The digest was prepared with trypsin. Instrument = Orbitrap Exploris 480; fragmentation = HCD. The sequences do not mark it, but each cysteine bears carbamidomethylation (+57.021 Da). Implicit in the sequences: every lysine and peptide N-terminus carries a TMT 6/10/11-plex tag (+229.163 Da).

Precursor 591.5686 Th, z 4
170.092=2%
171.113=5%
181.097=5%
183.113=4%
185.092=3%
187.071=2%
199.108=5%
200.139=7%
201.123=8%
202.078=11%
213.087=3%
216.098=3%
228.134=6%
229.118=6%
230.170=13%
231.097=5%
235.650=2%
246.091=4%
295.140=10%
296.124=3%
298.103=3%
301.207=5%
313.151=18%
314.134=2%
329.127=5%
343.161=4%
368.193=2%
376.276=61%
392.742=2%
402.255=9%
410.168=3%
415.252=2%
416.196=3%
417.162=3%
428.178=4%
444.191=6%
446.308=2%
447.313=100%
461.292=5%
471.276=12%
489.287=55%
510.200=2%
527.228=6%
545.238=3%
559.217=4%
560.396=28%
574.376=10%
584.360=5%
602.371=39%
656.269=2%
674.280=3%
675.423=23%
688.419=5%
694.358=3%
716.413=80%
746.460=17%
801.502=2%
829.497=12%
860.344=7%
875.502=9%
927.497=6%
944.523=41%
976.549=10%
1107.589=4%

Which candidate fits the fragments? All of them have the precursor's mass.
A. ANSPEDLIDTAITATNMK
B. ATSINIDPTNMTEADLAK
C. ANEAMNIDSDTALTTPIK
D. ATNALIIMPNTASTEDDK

Answer: B

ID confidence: almost certain
Marked peaks:
447.313 → y2
716.413 → b5
376.276 → y1
489.287 → b3
944.523 → b7
602.371 → b4
560.396 → y3
675.423 → y4
313.151 → int. PTN
746.460 → y5
230.170 → cleaved tag
829.497 → b6
471.276 → b3-H2O
976.549 → y7
295.140 → int. PTN-H2O
574.376 → a4
875.502 → y6
402.255 → b2
201.123 → int. SI
200.139 → int. IN-CO
444.191 → int. PTNM
229.118 → int. ID
228.134 → int. IN
927.497 → b7-NH3
181.097 → int. PT-H2O
231.097 → int. TE
584.360 → b4-H2O
301.207 → b1
688.419 → a5
199.108 → int. PT
171.113 → int. PT-CO
461.292 → a3
183.113 → int. SI-H2O
428.178 → int. DPTN
343.161 → int. NID
246.091 → int. NM
1107.589 → y8
674.280 → int. PTNMTE
216.098 → int. TN
296.124 → int. DPT-H2O
213.087 → int. DP
185.092 → int. DP-CO
417.162 → int. TEAD
545.238 → int. PTNMT
314.134 → int. DPT
801.502 → a6
187.071 → int. AD